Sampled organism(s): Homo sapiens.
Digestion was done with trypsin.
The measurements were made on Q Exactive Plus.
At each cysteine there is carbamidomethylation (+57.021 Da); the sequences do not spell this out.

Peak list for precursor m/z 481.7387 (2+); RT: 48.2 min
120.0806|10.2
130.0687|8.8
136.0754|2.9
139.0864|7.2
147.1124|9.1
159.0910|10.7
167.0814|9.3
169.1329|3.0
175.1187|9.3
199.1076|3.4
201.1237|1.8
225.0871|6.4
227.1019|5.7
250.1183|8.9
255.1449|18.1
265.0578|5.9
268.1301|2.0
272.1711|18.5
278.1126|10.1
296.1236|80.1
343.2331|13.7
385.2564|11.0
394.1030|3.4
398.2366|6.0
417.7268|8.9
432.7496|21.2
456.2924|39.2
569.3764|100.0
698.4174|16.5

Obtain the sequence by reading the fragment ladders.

The precursor, m/z 481.7387 with charge state 2+, has neutral mass 961.463 Da.

In the y series, reading runs from the C-terminus and begins at water plus a proton (19.018):
y1 175.1187: +156.1009 = R
y2 272.1711: +97.0524 = P
y3 385.2564: +113.0853 = L/I
y4 456.2924: +71.0360 = A
y5 569.3764: +113.0840 = L/I
y6 698.4174: +129.0410 = E
Last y ion to whole peptide (MH+): 264.05 = an unread stretch

b ladder, read from the N-terminal end, beginning with a proton (1.007):
b 265.0578: +264.0505 = an unread stretch
b 394.1030: +129.0452 = E

Combined: <264.0505>ELALPR. These steps give only the mass of each gap. Read L as L or I.

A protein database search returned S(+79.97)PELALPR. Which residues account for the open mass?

264.0505 = S(+79.97)P (calculated 264.051)
Whole peptide: calculated 961.463 Da, measured 961.463.

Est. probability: 0.99
Fragment assignments: 175.12 y1, 272.17 y2, 385.26 y3, 456.29 y4, 569.38 y5, 698.42 y6, 398.24 y7++, 265.06 b2, 394.10 b3, 255.14 y2-NH3, 167.08 b2-H3PO4, 296.12 b3-H3PO4, 432.75 precursor-H3PO4++, 199.11 PE-CO internal, 227.10 PE internal